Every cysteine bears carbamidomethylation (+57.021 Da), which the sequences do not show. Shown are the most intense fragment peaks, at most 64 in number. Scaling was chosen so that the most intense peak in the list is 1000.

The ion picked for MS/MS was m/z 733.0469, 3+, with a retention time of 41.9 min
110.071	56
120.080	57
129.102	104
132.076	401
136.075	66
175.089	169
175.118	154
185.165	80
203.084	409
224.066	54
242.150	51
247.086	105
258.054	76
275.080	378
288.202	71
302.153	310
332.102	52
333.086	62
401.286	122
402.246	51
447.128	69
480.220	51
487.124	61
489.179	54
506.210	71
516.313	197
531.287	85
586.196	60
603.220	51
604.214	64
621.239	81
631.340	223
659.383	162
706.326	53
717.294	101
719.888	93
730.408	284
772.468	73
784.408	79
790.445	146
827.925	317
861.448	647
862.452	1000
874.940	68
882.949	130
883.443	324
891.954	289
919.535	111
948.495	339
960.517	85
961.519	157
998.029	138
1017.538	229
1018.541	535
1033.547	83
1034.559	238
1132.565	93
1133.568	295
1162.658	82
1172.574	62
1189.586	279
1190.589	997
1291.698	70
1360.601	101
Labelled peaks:
  203.084 b2
  948.495 y15 2+
  883.443 y14-NH3 2+
  827.925 y13 2+
  302.153 b3
  891.954 y14 2+
  1034.559 y8
  1017.538 y8-NH3
  175.089 a2
  659.383 y5
  175.118 y1
  998.029 y16 2+
  882.949 y14-H2O 2+
  919.535 y7
  719.888 y11 2+
  531.287 y4
  1033.547 y17 2+
  1162.658 y9
  784.408 y12 2+
  772.468 y6
  288.202 y2
  1291.698 y10
  120.080 immonium F
  402.246 y3
What it could be:
- MAVIQSEFEKDFIKENLR, probability 0.99
Modifications: none | Calculated monoisotopic mass: 2196.1249 Da | Matched intensity: 35% | Backbone bonds with an ion: 17 of 17 | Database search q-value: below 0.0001 | Order not fixed by the main ion series: none
Probably mixed in: NCGDGVMVDDIIR/2 at m/z 732.33, with b2 275.080, b3 332.102, y3 401.286, b4 447.128, y4 516.313, b6 603.220, y5 631.340, y6 730.408, y7 861.448, y8 960.517, y10 1132.565, y11 1189.586

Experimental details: The biological material was derived from Prevotella intermedia ATCC 25611 = DSM 20706. Sample conditions: strain: ATCC 25611. enzyme=trypsin. Instrument for these spectra: Orbitrap Fusion Lumos.